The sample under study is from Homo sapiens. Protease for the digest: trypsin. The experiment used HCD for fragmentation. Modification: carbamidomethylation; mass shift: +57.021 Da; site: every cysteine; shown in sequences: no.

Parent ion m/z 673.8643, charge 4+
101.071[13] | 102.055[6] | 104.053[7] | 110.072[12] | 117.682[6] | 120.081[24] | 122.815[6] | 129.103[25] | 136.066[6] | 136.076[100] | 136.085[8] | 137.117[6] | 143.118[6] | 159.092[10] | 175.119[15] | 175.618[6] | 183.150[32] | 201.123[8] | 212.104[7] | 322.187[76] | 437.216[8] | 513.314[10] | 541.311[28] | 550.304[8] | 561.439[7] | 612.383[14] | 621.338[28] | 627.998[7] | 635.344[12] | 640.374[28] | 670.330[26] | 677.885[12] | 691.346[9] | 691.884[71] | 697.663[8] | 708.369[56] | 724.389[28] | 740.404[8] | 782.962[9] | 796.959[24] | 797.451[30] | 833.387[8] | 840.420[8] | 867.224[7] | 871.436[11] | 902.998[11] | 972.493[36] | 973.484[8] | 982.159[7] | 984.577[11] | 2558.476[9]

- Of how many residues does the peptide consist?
  23 residues.

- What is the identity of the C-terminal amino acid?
  R, that is, arginine.

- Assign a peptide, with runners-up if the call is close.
  KLLEGEESRINLPIQTYSALN(deam)FR [secure]

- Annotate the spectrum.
  imm(Y) = 136.076, y2 = 322.187, b12++ = 691.884, y6 = 708.369, y8 = 972.493, y5 = 621.338, b14++ = 796.959, imm(F) = 120.081, y1 = 175.119, imm(Q) = 101.071, b11++ = 635.344, y7 = 871.436, b16-NH3++ = 902.998, y6-NH3 = 691.346, y3 = 437.216, b13++ = 740.404, y4 = 550.304, imm(E) = 102.055

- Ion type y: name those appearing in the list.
  y1, y2, y3, y4, y5, y6, y7 and y8.

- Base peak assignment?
  Ion imm(Y) is the peak at m/z 136.076: the immonium ion of tyrosine.

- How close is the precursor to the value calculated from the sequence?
  The theoretical value, m/z 673.8631, yields a relative error of +1.8 ppm.

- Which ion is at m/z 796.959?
  m/z 796.959: b14++, the first 14 residues (KLLEGEESRINLPI), charge 2+.